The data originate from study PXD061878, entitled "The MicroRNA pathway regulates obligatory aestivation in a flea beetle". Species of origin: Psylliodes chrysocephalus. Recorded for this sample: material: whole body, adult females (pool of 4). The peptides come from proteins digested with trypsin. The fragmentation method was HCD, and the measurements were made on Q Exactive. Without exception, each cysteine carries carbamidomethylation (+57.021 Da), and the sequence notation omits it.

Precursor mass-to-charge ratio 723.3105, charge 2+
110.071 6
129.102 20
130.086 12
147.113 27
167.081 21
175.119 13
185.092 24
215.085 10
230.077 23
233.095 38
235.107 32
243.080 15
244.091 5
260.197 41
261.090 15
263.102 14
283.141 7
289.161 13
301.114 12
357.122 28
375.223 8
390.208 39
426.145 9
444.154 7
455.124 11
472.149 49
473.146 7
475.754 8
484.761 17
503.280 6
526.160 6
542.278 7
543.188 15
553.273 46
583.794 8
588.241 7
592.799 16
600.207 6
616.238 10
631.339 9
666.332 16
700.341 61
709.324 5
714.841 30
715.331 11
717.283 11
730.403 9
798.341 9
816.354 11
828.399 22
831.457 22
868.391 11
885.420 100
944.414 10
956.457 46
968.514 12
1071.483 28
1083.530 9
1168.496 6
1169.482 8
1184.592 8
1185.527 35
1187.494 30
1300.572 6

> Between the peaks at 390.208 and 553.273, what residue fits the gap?
With a residue mass of 163.063, tyrosine (Y) matches the gap of 163.065.

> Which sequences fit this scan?
EMNDAGQFYTNR
Assignment confidence: 99%
Other candidates: none

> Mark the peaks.
y1 175.119; ND internal 230.077; a2 233.095; b2-18 243.080; DAG internal 244.091; b2 261.090; y2 289.161; NDA internal 301.114; b3-18 357.122; y3 390.208; b4-18 472.149; b5-18 543.188; y4 553.273; b6-18 600.207; y5 700.341; y6 828.399; y7-17 868.391; y7 885.420; y8 956.457; y9 1071.483; y10-17 1168.496; y10 1185.527
Another precursor seems to contribute: DFTDHTVQQDLK, charge 2, m/z 723.85; its peaks: y1 147.113; y2 260.197; b2 263.102; y3 375.223; y4 503.280; b5 616.238; y5 631.339; b6 717.283; b7 816.354; y7 831.457; b8 944.414; y8 968.514; y10 1184.592; b10 1187.494; b11 1300.572